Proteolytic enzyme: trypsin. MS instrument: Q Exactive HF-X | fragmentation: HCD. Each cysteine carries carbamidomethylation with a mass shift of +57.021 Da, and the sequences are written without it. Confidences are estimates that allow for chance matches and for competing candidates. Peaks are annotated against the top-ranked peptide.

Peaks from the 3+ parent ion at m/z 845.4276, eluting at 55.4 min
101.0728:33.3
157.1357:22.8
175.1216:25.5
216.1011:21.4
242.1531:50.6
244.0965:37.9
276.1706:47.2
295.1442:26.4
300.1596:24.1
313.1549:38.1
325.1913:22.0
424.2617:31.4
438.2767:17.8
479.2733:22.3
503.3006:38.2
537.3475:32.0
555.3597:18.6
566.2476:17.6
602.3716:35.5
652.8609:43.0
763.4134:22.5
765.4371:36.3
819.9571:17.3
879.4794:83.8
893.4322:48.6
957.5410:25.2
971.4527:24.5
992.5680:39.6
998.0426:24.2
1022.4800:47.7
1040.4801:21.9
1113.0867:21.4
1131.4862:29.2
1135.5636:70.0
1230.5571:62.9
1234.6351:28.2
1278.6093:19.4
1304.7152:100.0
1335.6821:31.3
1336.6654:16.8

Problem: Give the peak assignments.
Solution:
101.0728: Q immonium
175.1216: y1
216.1011: a2
242.1531: int. QI
244.0965: b2
276.1706: y2
295.1442: int. PSQ-H2O
313.1549: int. PSQ
503.3006: y4
566.2476: b9++
602.3716: y5
652.8609: y11++
765.4371: y6
879.4794: y7
971.4527: b8
992.5680: y8
1131.4862: b9
1230.5571: b10
1304.7152: y11

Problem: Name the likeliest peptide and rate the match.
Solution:
1) NEMALHFQCVPSQINYVINTR - near certain, 99%

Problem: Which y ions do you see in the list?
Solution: y1, y2, y4, y5, y6, y7, y8 and y11.

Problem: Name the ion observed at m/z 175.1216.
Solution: What appears at m/z 175.1216 is y1, namely the last residue (R), charge 1+.